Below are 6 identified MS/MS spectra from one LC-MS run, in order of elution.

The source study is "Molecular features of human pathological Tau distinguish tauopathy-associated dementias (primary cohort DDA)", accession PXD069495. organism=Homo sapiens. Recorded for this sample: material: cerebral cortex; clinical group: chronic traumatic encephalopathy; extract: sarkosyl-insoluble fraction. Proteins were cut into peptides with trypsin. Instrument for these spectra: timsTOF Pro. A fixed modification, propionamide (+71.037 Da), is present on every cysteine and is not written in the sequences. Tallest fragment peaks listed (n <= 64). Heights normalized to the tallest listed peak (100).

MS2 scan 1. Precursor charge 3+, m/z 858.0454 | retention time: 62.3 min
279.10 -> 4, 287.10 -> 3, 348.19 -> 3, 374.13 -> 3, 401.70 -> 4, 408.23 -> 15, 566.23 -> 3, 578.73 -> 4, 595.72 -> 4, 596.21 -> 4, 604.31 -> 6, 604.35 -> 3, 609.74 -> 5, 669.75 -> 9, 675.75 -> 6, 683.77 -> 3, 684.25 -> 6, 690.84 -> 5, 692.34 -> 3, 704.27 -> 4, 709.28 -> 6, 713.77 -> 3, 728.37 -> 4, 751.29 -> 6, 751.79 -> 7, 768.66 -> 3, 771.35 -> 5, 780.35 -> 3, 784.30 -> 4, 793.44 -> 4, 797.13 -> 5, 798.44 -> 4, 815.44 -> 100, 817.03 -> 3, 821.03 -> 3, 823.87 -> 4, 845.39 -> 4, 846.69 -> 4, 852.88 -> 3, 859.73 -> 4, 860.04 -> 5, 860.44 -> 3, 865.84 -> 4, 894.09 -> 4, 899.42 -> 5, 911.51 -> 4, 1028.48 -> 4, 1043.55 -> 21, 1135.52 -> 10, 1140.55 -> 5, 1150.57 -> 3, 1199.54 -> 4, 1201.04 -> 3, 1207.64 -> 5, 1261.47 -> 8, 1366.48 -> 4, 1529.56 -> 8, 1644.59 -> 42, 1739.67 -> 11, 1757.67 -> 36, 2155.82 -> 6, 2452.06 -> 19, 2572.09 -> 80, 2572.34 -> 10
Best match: CESEEKEDGGGCYDIPNWSALK
Probability: 90%
Elemental formula: C108H162N28O41S2 | Cleavages seen: 7 of 21 | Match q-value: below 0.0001 | Precursor neutral mass: 2571.114 Da
Ion assignments:
279.10 -> 4 "int(YD)", 287.10 -> 3 "int(DGGG)", 348.19 -> 3 "?", 374.13 -> 3 "?", 401.70 -> 4 "?", 408.23 -> 15 "y(7)^2", 566.23 -> 3 "int(CYDI)", 578.73 -> 4 "?", 595.72 -> 4 "?", 596.21 -> 4 "?", 604.31 -> 6 "?", 604.35 -> 3 "y(5)", 609.74 -> 5 "?", 669.75 -> 9 "?", 675.75 -> 6 "?", 683.77 -> 3 "?", 684.25 -> 6 "?", 690.84 -> 5 "y(11)^2", 692.34 -> 3 "?", 704.27 -> 4 "?", 709.28 -> 6 "?", 713.77 -> 3 "?", 728.37 -> 4 "?", 751.29 -> 6 "?", 751.79 -> 7 "?", 768.66 -> 3 "?", 771.35 -> 5 "?", 780.35 -> 3 "?", 784.30 -> 4 "?", 793.44 -> 4 "?", 797.13 -> 5 "?", 798.44 -> 4 "?", 815.44 -> 100 "y(7)", 817.03 -> 3 "?", 821.03 -> 3 "?", 823.87 -> 4 "?", 845.39 -> 4 "?", 846.69 -> 4 "?", 852.88 -> 3 "?", 859.73 -> 4 "?", 860.04 -> 5 "?", 860.44 -> 3 "?", 865.84 -> 4 "?", 894.09 -> 4 "?", 899.42 -> 5 "?", 911.51 -> 4 "y(8)-NH3", 1028.48 -> 4 "?", 1043.55 -> 21 "y(9)", 1135.52 -> 10 "?", 1140.55 -> 5 "?", 1150.57 -> 3 "?", 1199.54 -> 4 "y(21)^2", 1201.04 -> 3 "?", 1207.64 -> 5 "?", 1261.47 -> 8 "?", 1366.48 -> 4 "b(12)", 1529.56 -> 8 "b(13)", 1644.59 -> 42 "b(14)", 1739.67 -> 11 "b(15)-H2O", 1757.67 -> 36 "b(15)", 2155.82 -> 6 "?", 2452.06 -> 19 "?", 2572.09 -> 80 "p", 2572.34 -> 10 "?"

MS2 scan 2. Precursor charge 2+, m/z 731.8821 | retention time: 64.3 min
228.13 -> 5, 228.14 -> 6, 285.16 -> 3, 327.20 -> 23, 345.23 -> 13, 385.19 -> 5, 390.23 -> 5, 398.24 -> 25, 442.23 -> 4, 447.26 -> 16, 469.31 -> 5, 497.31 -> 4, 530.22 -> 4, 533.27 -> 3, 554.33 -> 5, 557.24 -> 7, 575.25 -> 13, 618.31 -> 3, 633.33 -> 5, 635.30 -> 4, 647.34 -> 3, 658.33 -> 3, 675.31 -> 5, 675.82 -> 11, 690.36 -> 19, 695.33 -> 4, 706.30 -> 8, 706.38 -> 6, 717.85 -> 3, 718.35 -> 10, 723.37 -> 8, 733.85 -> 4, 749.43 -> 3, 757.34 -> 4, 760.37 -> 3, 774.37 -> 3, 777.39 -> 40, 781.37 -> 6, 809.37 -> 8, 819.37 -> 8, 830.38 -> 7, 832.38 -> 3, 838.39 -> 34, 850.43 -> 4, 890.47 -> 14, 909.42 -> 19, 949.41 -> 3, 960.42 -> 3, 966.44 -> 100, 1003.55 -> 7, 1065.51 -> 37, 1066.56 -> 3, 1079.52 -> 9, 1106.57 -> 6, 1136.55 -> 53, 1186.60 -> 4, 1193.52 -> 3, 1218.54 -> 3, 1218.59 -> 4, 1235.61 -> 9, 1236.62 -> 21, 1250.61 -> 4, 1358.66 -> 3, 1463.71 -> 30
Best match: NIVAVGAGFCDGLR
Probability: 99%
Elemental formula: C63H103N19O19S | Cleavages seen: 8 of 13 | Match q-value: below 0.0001 | Precursor neutral mass: 1461.750 Da
Ion assignments:
228.13 -> 5 "b(2)", 228.14 -> 6 "?", 285.16 -> 3 "?", 327.20 -> 23 "b(3)", 345.23 -> 13 "y(3)", 385.19 -> 5 "?", 390.23 -> 5 "?", 398.24 -> 25 "b(4)", 442.23 -> 4 "?", 447.26 -> 16 "?", 469.31 -> 5 "a(5)", 497.31 -> 4 "b(5)", 530.22 -> 4 "?", 533.27 -> 3 "?", 554.33 -> 5 "b(6)", 557.24 -> 7 "?", 575.25 -> 13 "?", 618.31 -> 3 "y(12)^2", 633.33 -> 5 "?", 635.30 -> 4 "?", 647.34 -> 3 "?", 658.33 -> 3 "?", 675.31 -> 5 "?", 675.82 -> 11 "?", 690.36 -> 19 "?", 695.33 -> 4 "?", 706.30 -> 8 "?", 706.38 -> 6 "?", 717.85 -> 3 "?", 718.35 -> 10 "?", 723.37 -> 8 "p-NH3^2", 733.85 -> 4 "?", 749.43 -> 3 "?", 757.34 -> 4 "?", 760.37 -> 3 "?", 774.37 -> 3 "?", 777.39 -> 40 "?", 781.37 -> 6 "y(6)", 809.37 -> 8 "?", 819.37 -> 8 "?", 830.38 -> 7 "?", 832.38 -> 3 "?", 838.39 -> 34 "y(7)", 850.43 -> 4 "?", 890.47 -> 14 "?", 909.42 -> 19 "y(8)", 949.41 -> 3 "y(9)-NH3", 960.42 -> 3 "?", 966.44 -> 100 "y(9)", 1003.55 -> 7 "?", 1065.51 -> 37 "y(10)", 1066.56 -> 3 "?", 1079.52 -> 9 "?", 1106.57 -> 6 "?", 1136.55 -> 53 "y(11)", 1186.60 -> 4 "?", 1193.52 -> 3 "?", 1218.54 -> 3 "?", 1218.59 -> 4 "y(12)-NH3", 1235.61 -> 9 "y(12)", 1236.62 -> 21 "?", 1250.61 -> 4 "?", 1358.66 -> 3 "?", 1463.71 -> 30 "?"

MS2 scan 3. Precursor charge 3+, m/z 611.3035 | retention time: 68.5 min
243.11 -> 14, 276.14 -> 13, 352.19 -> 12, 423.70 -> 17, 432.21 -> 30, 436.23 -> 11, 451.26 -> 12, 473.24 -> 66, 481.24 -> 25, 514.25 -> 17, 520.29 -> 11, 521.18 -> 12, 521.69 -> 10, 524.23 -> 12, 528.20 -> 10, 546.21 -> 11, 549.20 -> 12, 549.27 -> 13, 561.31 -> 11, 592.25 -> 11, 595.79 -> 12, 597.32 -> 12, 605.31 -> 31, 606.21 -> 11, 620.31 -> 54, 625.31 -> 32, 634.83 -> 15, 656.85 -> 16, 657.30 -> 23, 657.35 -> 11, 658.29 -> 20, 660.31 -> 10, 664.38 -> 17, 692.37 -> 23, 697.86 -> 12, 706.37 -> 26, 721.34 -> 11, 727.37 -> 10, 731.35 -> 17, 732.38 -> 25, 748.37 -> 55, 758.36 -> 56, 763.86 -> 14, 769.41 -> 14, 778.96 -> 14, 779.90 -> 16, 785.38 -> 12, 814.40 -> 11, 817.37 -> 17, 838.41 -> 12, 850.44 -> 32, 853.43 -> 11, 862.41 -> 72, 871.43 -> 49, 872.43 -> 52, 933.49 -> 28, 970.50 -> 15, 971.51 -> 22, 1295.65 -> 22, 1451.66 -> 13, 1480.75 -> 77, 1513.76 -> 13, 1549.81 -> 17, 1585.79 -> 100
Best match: SKDAAFQNVLTHVCLD
Probability: 99%
Elemental formula: C79H126N22O26S | Cleavages seen: 9 of 15 | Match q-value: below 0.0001 | Precursor neutral mass: 1830.889 Da
Ion assignments:
243.11 -> 14 "int(QN)", 276.14 -> 13 "?", 352.19 -> 12 "?", 423.70 -> 17 "?", 432.21 -> 30 "?", 436.23 -> 11 "?", 451.26 -> 12 "?", 473.24 -> 66 "b(5)", 481.24 -> 25 "b(9)^2", 514.25 -> 17 "?", 520.29 -> 11 "?", 521.18 -> 12 "?", 521.69 -> 10 "?", 524.23 -> 12 "?", 528.20 -> 10 "?", 546.21 -> 11 "?", 549.20 -> 12 "?", 549.27 -> 13 "?", 561.31 -> 11 "?", 592.25 -> 11 "?", 595.79 -> 12 "?", 597.32 -> 12 "?", 605.31 -> 31 "p-H2O^3", 606.21 -> 11 "?", 620.31 -> 54 "b(6)", 625.31 -> 32 "?", 634.83 -> 15 "?", 656.85 -> 16 "?", 657.30 -> 23 "y(5)", 657.35 -> 11 "?", 658.29 -> 20 "?", 660.31 -> 10 "?", 664.38 -> 17 "?", 692.37 -> 23 "?", 697.86 -> 12 "b(13)-NH3^2", 706.37 -> 26 "b(13)^2", 721.34 -> 11 "?", 727.37 -> 10 "?", 731.35 -> 17 "b(7)-NH3", 732.38 -> 25 "?", 748.37 -> 55 "b(7)", 758.36 -> 56 "y(6)", 763.86 -> 14 "?", 769.41 -> 14 "?", 778.96 -> 14 "?", 779.90 -> 16 "?", 785.38 -> 12 "?", 814.40 -> 11 "?", 817.37 -> 17 "?", 838.41 -> 12 "?", 850.44 -> 32 "?", 853.43 -> 11 "y(7)-H2O", 862.41 -> 72 "b(8)", 871.43 -> 49 "y(7)", 872.43 -> 52 "y(7) 13C", 933.49 -> 28 "?", 970.50 -> 15 "y(8)", 971.51 -> 22 "?", 1295.65 -> 22 "b(12)-NH3", 1451.66 -> 13 "?", 1480.75 -> 77 "?", 1513.76 -> 13 "?", 1549.81 -> 17 "?", 1585.79 -> 100 "b(14)"

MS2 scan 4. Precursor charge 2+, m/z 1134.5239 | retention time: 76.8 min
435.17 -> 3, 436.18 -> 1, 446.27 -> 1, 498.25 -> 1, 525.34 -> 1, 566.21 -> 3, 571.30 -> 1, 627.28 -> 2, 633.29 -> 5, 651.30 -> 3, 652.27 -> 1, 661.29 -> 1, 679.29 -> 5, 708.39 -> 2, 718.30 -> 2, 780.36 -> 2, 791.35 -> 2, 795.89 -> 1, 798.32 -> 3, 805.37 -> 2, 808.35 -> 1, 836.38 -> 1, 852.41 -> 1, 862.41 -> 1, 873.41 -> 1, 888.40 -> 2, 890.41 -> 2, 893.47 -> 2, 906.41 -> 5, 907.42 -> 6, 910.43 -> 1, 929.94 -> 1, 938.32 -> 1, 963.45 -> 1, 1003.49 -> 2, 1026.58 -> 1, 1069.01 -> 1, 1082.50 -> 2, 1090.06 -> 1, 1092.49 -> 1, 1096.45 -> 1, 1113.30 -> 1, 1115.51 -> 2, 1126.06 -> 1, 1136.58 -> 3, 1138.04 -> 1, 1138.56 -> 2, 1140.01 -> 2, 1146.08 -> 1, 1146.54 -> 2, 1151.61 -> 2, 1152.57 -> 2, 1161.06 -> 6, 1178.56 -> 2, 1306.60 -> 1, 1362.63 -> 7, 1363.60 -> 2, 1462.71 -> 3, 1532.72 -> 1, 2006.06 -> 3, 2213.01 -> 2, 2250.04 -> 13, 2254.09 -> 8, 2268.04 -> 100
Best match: AYTDDLGAVGGACLEDEASALR
Probability: 90%
Elemental formula: C94H150N26O37S | Cleavages seen: 8 of 21 | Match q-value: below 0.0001 | Precursor neutral mass: 2267.033 Da
Ion assignments:
435.17 -> 3 "?", 436.18 -> 1 "?", 446.27 -> 1 "y(4)", 498.25 -> 1 "?", 525.34 -> 1 "?", 566.21 -> 3 "b(5)", 571.30 -> 1 "?", 627.28 -> 2 "?", 633.29 -> 5 "?", 651.30 -> 3 "?", 652.27 -> 1 "?", 661.29 -> 1 "b(6)-H2O", 679.29 -> 5 "b(6)", 708.39 -> 2 "?", 718.30 -> 2 "b(7)-H2O", 780.36 -> 2 "?", 791.35 -> 2 "?", 795.89 -> 1 "?", 798.32 -> 3 "?", 805.37 -> 2 "?", 808.35 -> 1 "?", 836.38 -> 1 "?", 852.41 -> 1 "?", 862.41 -> 1 "?", 873.41 -> 1 "y(8)-NH3", 888.40 -> 2 "b(9)-H2O", 890.41 -> 2 "y(8)", 893.47 -> 2 "?", 906.41 -> 5 "b(9)", 907.42 -> 6 "?", 910.43 -> 1 "?", 929.94 -> 1 "?", 938.32 -> 1 "?", 963.45 -> 1 "b(10)", 1003.49 -> 2 "y(9)", 1026.58 -> 1 "?", 1069.01 -> 1 "?", 1082.50 -> 2 "?", 1090.06 -> 1 "?", 1092.49 -> 1 "?", 1096.45 -> 1 "?", 1113.30 -> 1 "?", 1115.51 -> 2 "?", 1126.06 -> 1 "?", 1136.58 -> 3 "?", 1138.04 -> 1 "?", 1138.56 -> 2 "?", 1140.01 -> 2 "?", 1146.08 -> 1 "?", 1146.54 -> 2 "?", 1151.61 -> 2 "?", 1152.57 -> 2 "?", 1161.06 -> 6 "?", 1178.56 -> 2 "?", 1306.60 -> 1 "?", 1362.63 -> 7 "y(13)", 1363.60 -> 2 "?", 1462.71 -> 3 "?", 1532.72 -> 1 "y(15)", 2006.06 -> 3 "?", 2213.01 -> 2 "?", 2250.04 -> 13 "?", 2254.09 -> 8 "?", 2268.04 -> 100 "p"

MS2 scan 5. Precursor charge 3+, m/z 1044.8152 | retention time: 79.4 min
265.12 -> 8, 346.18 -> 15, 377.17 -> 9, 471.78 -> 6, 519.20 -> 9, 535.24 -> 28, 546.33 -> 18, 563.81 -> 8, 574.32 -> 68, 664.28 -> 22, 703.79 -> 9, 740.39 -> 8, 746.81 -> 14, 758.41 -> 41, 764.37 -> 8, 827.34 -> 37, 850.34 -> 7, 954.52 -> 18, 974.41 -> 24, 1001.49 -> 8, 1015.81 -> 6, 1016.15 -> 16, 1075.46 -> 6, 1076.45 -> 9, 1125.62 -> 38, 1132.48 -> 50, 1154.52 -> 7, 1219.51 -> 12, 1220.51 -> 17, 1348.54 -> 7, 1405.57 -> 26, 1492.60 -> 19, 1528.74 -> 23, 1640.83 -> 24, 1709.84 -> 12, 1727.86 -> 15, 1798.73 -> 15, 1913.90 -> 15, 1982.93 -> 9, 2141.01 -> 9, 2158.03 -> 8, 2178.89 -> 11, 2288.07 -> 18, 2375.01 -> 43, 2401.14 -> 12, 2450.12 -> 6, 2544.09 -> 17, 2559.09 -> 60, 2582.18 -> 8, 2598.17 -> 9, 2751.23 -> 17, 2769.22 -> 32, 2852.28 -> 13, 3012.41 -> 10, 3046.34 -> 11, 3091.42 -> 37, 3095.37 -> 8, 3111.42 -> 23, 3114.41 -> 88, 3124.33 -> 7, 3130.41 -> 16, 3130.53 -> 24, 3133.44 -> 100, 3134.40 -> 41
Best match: YTVPLPSPVQDSENLSGESGTFYEGTDDK
Probability: 99%
Elemental formula: C136H202N32O53 | Cleavages seen: 16 of 28 | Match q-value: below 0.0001 | Precursor neutral mass: 3131.424 Da
Ion assignments:
265.12 -> 8 "b(2)", 346.18 -> 15 "b(3)-H2O", 377.17 -> 9 "y(3)", 471.78 -> 6 "?", 519.20 -> 9 "?", 535.24 -> 28 "y(5)", 546.33 -> 18 "a(5)", 563.81 -> 8 "?", 574.32 -> 68 "b(5)", 664.28 -> 22 "y(6)", 703.79 -> 9 "?", 740.39 -> 8 "b(7)-H2O", 746.81 -> 14 "y(14)^2", 758.41 -> 41 "b(7)", 764.37 -> 8 "?", 827.34 -> 37 "y(7)", 850.34 -> 7 "?", 954.52 -> 18 "b(9)", 974.41 -> 24 "y(8)", 1001.49 -> 8 "?", 1015.81 -> 6 "?", 1016.15 -> 16 "?", 1075.46 -> 6 "y(9)", 1076.45 -> 9 "?", 1125.62 -> 38 "?", 1132.48 -> 50 "y(10)", 1154.52 -> 7 "?", 1219.51 -> 12 "y(11)", 1220.51 -> 17 "y(11) 13C", 1348.54 -> 7 "y(12)", 1405.57 -> 26 "y(13)", 1492.60 -> 19 "y(14)", 1528.74 -> 23 "?", 1640.83 -> 24 "b(15)", 1709.84 -> 12 "b(16)-H2O", 1727.86 -> 15 "b(16)", 1798.73 -> 15 "?", 1913.90 -> 15 "b(18)", 1982.93 -> 9 "b(19)-H2O", 2141.01 -> 9 "b(21)-H2O", 2158.03 -> 8 "?", 2178.89 -> 11 "y(20)", 2288.07 -> 18 "b(22)-H2O", 2375.01 -> 43 "y(22)", 2401.14 -> 12 "?", 2450.12 -> 6 "?", 2544.09 -> 17 "?", 2559.09 -> 60 "y(24)", 2582.18 -> 8 "?", 2598.17 -> 9 "b(24)", 2751.23 -> 17 "y(26)-H2O", 2769.22 -> 32 "y(26)", 2852.28 -> 13 "?", 3012.41 -> 10 "?", 3046.34 -> 11 "?", 3091.42 -> 37 "?", 3095.37 -> 8 "?", 3111.42 -> 23 "?", 3114.41 -> 88 "?", 3124.33 -> 7 "?", 3130.41 -> 16 "?", 3130.53 -> 24 "?", 3133.44 -> 100 "?", 3134.40 -> 41 "?"

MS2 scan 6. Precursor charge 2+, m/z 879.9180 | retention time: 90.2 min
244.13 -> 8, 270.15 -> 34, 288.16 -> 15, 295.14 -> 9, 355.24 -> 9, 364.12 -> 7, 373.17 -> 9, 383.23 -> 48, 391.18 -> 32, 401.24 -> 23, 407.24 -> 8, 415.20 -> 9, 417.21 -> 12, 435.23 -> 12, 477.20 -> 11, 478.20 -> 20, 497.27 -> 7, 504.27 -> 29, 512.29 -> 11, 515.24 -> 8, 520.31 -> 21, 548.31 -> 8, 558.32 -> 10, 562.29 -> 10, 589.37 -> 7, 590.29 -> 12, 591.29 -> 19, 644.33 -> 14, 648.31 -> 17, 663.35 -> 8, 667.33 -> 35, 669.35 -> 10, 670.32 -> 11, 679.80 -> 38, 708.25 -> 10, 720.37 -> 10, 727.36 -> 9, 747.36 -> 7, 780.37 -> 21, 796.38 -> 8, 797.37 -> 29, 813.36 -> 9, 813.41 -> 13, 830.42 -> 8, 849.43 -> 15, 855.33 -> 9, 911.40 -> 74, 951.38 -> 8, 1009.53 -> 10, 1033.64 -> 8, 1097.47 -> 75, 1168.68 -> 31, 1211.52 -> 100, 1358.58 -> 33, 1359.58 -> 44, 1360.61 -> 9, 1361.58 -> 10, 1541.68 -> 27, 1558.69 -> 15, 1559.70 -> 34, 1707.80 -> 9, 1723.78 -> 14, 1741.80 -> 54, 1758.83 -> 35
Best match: TVSIFNWDEYIEDK
Probability: 99%
Elemental formula: C81H115N17O27 | Cleavages seen: 9 of 13 | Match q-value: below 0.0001 | Precursor neutral mass: 1757.821 Da
Ion assignments:
244.13 -> 8 "y(2)-H2O", 270.15 -> 34 "b(3)-H2O", 288.16 -> 15 "?", 295.14 -> 9 "?", 355.24 -> 9 "?", 364.12 -> 7 "?", 373.17 -> 9 "y(3)-H2O", 383.23 -> 48 "b(4)-H2O", 391.18 -> 32 "y(3)", 401.24 -> 23 "b(4)", 407.24 -> 8 "?", 415.20 -> 9 "?", 417.21 -> 12 "?", 435.23 -> 12 "?", 477.20 -> 11 "?", 478.20 -> 20 "?", 497.27 -> 7 "?", 504.27 -> 29 "y(4)", 512.29 -> 11 "?", 515.24 -> 8 "?", 520.31 -> 21 "a(5)", 548.31 -> 8 "b(5)", 558.32 -> 10 "?", 562.29 -> 10 "?", 589.37 -> 7 "?", 590.29 -> 12 "?", 591.29 -> 19 "?", 644.33 -> 14 "b(6)-H2O", 648.31 -> 17 "?", 663.35 -> 8 "?", 667.33 -> 35 "y(5)", 669.35 -> 10 "?", 670.32 -> 11 "?", 679.80 -> 38 "y(10)^2", 708.25 -> 10 "?", 720.37 -> 10 "?", 727.36 -> 9 "?", 747.36 -> 7 "?", 780.37 -> 21 "?", 796.38 -> 8 "y(6)", 797.37 -> 29 "?", 813.36 -> 9 "?", 813.41 -> 13 "?", 830.42 -> 8 "b(7)-H2O", 849.43 -> 15 "?", 855.33 -> 9 "?", 911.40 -> 74 "y(7)", 951.38 -> 8 "?", 1009.53 -> 10 "?", 1033.64 -> 8 "?", 1097.47 -> 75 "y(8)", 1168.68 -> 31 "?", 1211.52 -> 100 "y(9)", 1358.58 -> 33 "y(10)", 1359.58 -> 44 "y(10) 13C", 1360.61 -> 9 "?", 1361.58 -> 10 "?", 1541.68 -> 27 "y(12)-NH3", 1558.69 -> 15 "y(12)", 1559.70 -> 34 "?", 1707.80 -> 9 "?", 1723.78 -> 14 "?", 1741.80 -> 54 "?", 1758.83 -> 35 "p"